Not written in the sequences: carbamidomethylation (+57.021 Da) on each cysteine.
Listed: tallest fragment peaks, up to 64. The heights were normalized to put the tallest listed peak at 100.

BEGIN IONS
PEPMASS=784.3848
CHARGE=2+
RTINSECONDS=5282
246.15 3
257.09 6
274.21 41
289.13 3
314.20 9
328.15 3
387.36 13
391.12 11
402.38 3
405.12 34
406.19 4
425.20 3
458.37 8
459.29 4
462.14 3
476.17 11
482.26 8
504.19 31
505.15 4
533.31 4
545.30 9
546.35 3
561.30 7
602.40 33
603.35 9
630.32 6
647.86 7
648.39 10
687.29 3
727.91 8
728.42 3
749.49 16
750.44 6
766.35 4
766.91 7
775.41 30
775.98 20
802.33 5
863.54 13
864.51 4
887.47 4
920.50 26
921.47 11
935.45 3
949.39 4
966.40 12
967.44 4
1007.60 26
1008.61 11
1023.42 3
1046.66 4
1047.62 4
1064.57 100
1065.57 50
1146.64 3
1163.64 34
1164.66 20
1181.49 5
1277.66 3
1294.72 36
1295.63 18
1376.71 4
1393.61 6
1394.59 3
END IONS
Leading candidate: ICMVGSGNFGSALVR
Est. probability: 0.99
PTMs: only the fixed ones | Bonds covered: 14 of 14 | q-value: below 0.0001 | From protein: Glycerol-3-phosphate dehydrogenase [NAD(+)] (AB1Y20_005393, A0AB34J407) | Protein's organism: Prymnesium parvum | Neutral mass: 1566.755 Da | Order taken from the database: none
Identified fragments:
246.15 → a2
274.21 → y2
387.36 → y3
405.12 → b3
406.19 → b3 isotope
458.37 → y4
476.17 → a4
504.19 → b4
505.15 → b4 isotope
533.31 → a5
545.30 → y5
546.35 → y5 isotope
561.30 → b5
602.40 → y6
603.35 → y6 isotope
630.32 → b6-H2O
647.86 → y13 2+
648.39 → b6
687.29 → b7-H2O
727.91 → y14 2+
749.49 → y7
750.44 → y7 isotope
775.41 → p-H2O 2+
802.33 → b8-NH3
863.54 → y8
864.51 → y8 isotope
920.50 → y9
921.47 → y9 isotope
949.39 → b9-NH3
966.40 → b9
967.44 → b9 isotope
1007.60 → y10
1008.61 → y10 isotope
1023.42 → b10
1046.66 → y11-H2O
1047.62 → y11-NH3
1064.57 → y11
1065.57 → y11 isotope
1146.64 → y12-NH3
1163.64 → y12
1164.66 → y12 isotope
1181.49 → b12
1294.72 → y13
1295.63 → y13 isotope
1376.71 → b14-NH3
1393.61 → b14
1394.59 → b14 isotope

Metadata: The sample was obtained from Prymnesium parvum. Conditions of this sample: strain: 12B1; material: lyophilized cell pellet; extract: tryptic peptides (urea/SDS lysate). Peptides were produced with trypsin as the protease. How were the spectra acquired? On Orbitrap Fusion, using CID. The fragment scans are low resolution (about ±0.5 m/z).